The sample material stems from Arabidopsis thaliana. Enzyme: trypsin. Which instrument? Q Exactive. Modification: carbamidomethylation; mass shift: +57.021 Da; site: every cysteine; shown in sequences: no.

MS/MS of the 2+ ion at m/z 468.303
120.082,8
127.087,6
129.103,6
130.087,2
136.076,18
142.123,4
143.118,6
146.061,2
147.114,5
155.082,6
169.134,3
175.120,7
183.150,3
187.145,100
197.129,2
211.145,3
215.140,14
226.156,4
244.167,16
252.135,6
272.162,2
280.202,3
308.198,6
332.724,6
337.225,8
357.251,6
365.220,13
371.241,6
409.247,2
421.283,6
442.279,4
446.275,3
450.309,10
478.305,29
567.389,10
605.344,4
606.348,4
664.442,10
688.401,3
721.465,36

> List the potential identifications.
TLGPPILPK (confidence 99%)

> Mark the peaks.
127.087 int GP-CO | 129.103 y1-H2O+ | 130.087 y1-NH3+ | 147.114 y1+ | 155.082 int GP | 183.150 int PI-CO | 187.145 a2+ | 197.129 b2-H2O+ | 211.145 int PI | 215.140 b2+ | 226.156 y2-H2O+ | 244.167 y2+ | 252.135 int GPP | 272.162 b3+ | 308.198 int PPI | 332.724 y6++ | 357.251 y3+ | 365.220 int LGPP | 421.283 int PPIL | 567.389 y5+ | 664.442 y6+ | 721.465 y7+

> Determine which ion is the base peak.
The ion a2+ gives the peak at m/z 187.145; it corresponds to the first 2 residues (TL), charge 1+, minus CO.

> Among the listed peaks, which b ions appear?
b2 and b3.

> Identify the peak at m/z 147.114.
The annotation at m/z 147.114 is y1+, which stands for the last residue (K), charge 1+.

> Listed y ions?
y1, y2, y3, y5, y6 and y7.